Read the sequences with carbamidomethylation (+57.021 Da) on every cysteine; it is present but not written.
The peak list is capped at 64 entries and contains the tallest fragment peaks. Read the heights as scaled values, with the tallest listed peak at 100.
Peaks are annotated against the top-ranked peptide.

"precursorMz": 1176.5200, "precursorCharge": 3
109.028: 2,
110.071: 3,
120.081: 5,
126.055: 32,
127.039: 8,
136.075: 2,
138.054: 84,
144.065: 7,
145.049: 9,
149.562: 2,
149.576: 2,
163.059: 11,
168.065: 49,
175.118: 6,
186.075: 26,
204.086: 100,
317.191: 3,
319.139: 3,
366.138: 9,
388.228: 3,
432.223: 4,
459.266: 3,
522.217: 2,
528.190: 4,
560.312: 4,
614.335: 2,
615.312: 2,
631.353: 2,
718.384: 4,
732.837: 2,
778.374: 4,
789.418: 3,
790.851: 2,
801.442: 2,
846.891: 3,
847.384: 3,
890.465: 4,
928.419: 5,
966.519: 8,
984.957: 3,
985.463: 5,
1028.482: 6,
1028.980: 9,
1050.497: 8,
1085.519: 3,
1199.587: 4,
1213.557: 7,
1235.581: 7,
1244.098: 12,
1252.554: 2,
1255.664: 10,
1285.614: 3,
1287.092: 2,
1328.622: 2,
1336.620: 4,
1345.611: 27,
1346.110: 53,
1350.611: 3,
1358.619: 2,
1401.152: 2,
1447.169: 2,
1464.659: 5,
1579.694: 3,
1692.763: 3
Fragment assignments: -
Call: no peptide assigned
Precursor neutral mass: 3526.538 Da

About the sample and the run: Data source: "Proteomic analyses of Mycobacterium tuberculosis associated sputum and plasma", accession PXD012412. Species listed for the study: Mycobacterium tuberculosis and Homo sapiens. Conditions of this sample: extract: FASP tryptic digest. Proteolysis was carried out with trypsin. Tandem mass spectra were obtained on Q Exactive by means of HCD fragmentation.